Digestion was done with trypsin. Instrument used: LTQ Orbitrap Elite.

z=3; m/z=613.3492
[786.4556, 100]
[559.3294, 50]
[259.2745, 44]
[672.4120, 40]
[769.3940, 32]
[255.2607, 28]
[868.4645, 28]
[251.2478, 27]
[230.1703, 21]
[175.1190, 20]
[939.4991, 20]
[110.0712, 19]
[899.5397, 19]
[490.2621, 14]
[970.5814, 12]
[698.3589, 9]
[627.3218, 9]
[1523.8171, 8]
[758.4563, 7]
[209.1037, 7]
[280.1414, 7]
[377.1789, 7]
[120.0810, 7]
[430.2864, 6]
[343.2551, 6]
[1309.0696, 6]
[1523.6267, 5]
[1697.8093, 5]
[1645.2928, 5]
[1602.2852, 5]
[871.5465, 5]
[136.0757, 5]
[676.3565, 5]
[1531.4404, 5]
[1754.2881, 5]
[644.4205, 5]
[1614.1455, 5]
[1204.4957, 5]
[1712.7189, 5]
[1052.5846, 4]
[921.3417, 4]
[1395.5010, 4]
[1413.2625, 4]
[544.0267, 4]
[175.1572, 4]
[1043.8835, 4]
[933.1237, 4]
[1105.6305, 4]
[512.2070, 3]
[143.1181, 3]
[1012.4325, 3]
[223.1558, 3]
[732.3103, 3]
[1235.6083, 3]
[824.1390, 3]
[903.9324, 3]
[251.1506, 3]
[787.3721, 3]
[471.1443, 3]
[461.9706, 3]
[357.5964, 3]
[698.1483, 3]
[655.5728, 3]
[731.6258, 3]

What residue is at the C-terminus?
The residue is arginine (R).

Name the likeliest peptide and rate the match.
- (+229.16)-ISELNLAVAAHISDR, 0.99

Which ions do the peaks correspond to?
175.1190: y1 | 377.1789: y3 | 490.2621: y4 | 627.3218: y5 | 698.3589: y6 | 769.3940: y7 | 868.4645: y8 | 939.4991: y9 | 1052.5846: y10 | 343.2551: b1 | 430.2864: b2 | 559.3294: b3 | 672.4120: b4 | 786.4556: b5 | 899.5397: b6 | 970.5814: b7 | 644.4205: a4 | 758.4563: a5 | 871.5465: a6 | 209.1037: internal AH | 223.1558: internal HI-CO | 251.1506: internal HI | 280.1414: internal AAH | 110.0712: Imm-H | 230.1703: intact tag

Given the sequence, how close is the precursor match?
Compared with the calculated m/z (613.3493), the error amounts to -0.2 ppm.

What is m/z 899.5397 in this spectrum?
Peak at m/z 899.5397, assigned b6: the first 6 residues (ISELNL), charge 1+.

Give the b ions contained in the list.
b1, b2, b3, b4, b5, b6 and b7.

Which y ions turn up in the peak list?
y1, y3, y4, y5, y6, y7, y8, y9 and y10.